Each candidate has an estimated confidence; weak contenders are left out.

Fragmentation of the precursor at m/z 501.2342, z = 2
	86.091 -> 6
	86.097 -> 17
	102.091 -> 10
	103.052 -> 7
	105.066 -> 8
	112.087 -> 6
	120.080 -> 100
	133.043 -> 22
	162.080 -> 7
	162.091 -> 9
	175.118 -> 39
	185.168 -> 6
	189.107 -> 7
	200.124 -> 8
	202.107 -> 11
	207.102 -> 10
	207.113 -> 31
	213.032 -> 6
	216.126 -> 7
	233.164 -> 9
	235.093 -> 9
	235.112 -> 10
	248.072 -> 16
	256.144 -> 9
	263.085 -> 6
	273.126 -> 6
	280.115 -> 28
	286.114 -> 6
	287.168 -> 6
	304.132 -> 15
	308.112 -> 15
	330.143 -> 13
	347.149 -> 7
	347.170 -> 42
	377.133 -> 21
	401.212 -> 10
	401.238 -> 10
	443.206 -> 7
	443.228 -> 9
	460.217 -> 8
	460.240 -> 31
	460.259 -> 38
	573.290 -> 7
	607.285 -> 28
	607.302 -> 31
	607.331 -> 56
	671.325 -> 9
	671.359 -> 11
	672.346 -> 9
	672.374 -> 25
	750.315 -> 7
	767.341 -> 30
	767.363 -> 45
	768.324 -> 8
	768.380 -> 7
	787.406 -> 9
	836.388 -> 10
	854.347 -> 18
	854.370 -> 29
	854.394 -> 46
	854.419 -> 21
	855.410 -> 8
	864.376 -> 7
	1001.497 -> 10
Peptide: FSC[Carbamidomethyl]FLGDR (confident)
Mods: carbamidomethylation on C3
Chemical formula: C44H64N12O13S
Calculated mass: 1000.4437 Da
Precursor mass error: +10.2 ppm
Explained intensity: 53%
Order taken from the database: G6-D7
Fragment assignments:
175.118  y_1
347.170  y_3
460.259  y_4
607.331  y_5
767.341  y_6
854.394  y_7
235.112  b_2
273.126  y_2-NH3
330.143  y_3-NH3
443.228  y_4-NH3
750.315  y_6-NH3
836.388  y_7-H2O
377.133  b_3-H2O
207.113  a_2
248.072  SC[Carbamidomethyl] internal
280.115  C[Carbamidomethyl]F-CO internal
308.112  C[Carbamidomethyl]F internal
86.097  Imm-L/I
112.087  Imm-R-NH3
120.080  Imm-F
133.043  Imm-C(cam)
855.410  y_7 M+1

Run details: Source species: Xenopus laevis. The peptides result from digestion with trypsin.